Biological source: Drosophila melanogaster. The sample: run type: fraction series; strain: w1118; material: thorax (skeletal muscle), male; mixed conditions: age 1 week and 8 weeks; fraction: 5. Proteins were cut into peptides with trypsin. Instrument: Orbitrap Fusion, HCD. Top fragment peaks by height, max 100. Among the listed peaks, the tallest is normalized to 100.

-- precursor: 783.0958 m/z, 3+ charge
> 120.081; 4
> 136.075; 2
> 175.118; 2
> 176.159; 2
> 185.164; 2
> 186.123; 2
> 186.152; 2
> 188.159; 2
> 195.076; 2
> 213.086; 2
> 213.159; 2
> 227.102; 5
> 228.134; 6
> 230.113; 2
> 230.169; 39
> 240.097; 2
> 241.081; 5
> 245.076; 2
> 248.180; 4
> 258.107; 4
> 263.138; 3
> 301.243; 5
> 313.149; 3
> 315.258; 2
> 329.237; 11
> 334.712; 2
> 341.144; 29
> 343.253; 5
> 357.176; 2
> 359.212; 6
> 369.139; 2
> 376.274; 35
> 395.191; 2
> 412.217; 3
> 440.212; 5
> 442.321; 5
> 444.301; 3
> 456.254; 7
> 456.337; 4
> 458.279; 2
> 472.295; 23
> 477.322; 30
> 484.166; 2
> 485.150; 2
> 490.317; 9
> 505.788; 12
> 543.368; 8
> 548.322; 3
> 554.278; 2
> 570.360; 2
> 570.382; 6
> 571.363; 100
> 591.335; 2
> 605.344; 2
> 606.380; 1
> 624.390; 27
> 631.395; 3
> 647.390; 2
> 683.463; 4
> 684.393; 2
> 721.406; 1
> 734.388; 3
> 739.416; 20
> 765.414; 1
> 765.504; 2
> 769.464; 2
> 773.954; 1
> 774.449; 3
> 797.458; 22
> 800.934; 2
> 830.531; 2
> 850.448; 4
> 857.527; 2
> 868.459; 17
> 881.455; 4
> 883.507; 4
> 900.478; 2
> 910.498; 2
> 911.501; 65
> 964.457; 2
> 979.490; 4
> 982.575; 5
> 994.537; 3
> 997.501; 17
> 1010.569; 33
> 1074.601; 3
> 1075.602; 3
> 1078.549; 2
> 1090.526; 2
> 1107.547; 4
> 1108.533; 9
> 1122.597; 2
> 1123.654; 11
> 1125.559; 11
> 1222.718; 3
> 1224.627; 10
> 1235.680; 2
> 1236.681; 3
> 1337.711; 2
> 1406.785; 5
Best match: [+229.1629]-ELVPENVIVQEEDFTK[+229.1629]
Certainty: very high, 99%
Mods: a TMT 6/10/11-plex tag on the N-terminus and a TMT 6/10/11-plex tag on K16 | Calculated monoisotopic mass: 2346.2724 Da | Precursor mass error: -2.9 ppm | Share of listed intensity explained: 76% | Backbone bonds with an ion: 14 of 15 | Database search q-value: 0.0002 | Protein: Peroxisomal ATPase PEX6 (Pex6, A1Z8D1) | Residues: 858-873 | Taxon: Drosophila melanogaster | Precursor neutral mass: 2346.266 Da | Stretches of unproven order: P4-E5
Fragment ions: {"y1": 376.274, "y2": 477.322, "y3": 624.390, "y4": 739.416, "y5": 868.459, "y6": 997.501, "y7": 1125.559, "y8": 1224.627, "y9": 1337.711, "b1": 359.212, "b2": 472.295, "b3": 571.363, "b5": 797.458, "b6": 911.501, "b7": 1010.569, "b8": 1123.654, "b9": 1222.718, "y3-H2O": 606.380, "y4-H2O": 721.406, "y5-H2O": 850.448, "y6-H2O": 979.490, "y7-H2O": 1107.547, "y7-NH3": 1108.533, "y7-H2O++": 554.278, "a2": 444.301, "a3": 543.368, "a5": 769.464, "a6": 883.507, "a7": 982.575, "int(LV-CO)": 185.164, "int(LV)": 213.159, "int(PE)": 227.102, "int(VQ)": 228.134, "int(QE-CO)": 230.113, "int(QE-H2O)": 240.097, "int(ED)": 245.076, "int(QE)": 258.107, "int(PEN)": 341.144, "int(VQE)": 357.176, "int(VPEN)": 440.212, "immonium F": 120.081, "intact tag": 230.169}
Likely co-fragmented peptide: [+229.1629]-VLQLFEDNK[+229.1629] (2+), giving b2 442.321, y2 490.317, b3 570.382, y3 605.344, b4 683.463, y4 734.388, b5 830.531, y5 881.455, y6 994.537, b7 1074.601, y7 1122.597, y8 1235.680